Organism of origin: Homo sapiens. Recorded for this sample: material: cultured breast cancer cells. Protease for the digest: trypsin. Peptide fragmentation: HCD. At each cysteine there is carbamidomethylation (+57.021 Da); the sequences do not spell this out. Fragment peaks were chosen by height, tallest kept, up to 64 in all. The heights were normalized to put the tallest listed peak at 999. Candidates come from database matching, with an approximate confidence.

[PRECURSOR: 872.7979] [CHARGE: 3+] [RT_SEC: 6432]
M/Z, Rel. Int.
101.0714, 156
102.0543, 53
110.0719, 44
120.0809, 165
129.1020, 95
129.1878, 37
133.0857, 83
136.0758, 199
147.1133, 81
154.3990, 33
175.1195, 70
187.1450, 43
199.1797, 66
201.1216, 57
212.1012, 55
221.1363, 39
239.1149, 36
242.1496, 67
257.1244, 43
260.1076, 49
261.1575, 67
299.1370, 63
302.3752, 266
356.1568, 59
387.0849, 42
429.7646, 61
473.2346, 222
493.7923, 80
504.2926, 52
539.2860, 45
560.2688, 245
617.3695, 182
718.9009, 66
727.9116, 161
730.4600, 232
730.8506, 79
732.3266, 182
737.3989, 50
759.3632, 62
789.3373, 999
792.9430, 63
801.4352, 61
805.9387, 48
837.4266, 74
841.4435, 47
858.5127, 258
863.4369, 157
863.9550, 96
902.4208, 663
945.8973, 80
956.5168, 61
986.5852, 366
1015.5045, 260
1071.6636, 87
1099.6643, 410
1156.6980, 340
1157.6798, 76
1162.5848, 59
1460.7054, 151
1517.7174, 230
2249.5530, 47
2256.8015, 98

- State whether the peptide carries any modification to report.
  No modifications to list.

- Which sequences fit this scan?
  1) ARLYLLQQIGPNSFLIGGDSPDNK [very strong, 99%]

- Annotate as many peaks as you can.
  y1+: 147.11
y2+: 261.16
y4+: 473.23
y5+: 560.27
y7+: 732.33
y8+: 789.34
y9+: 902.42
y10+: 1015.50
y11+: 1162.58
y14+: 1460.71
y14++: 730.85
y15+: 1517.72
y15++: 759.36
b4+: 504.29
b5+: 617.37
b6+: 730.46
b7+: 858.51
b7++: 429.76
b8+: 986.59
b8++: 493.79
b9+: 1099.66
b10+: 1156.70
b13++: 727.91
b14++: 801.44
y1-H2O+: 129.10
b13-H2O++: 718.90
b14-NH3++: 792.94
a9+: 1071.66
internal PN: 212.10
internal LQ: 242.15
internal QQ: 257.12
internal PNS: 299.14
internal GPNS: 356.16
Q immonium: 101.07
F immonium: 120.08
Y immonium: 136.08

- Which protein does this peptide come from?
  Mitogen-activated protein kinase kinase kinase 1 (MAP3K1, Q13233), residues 314 to 337.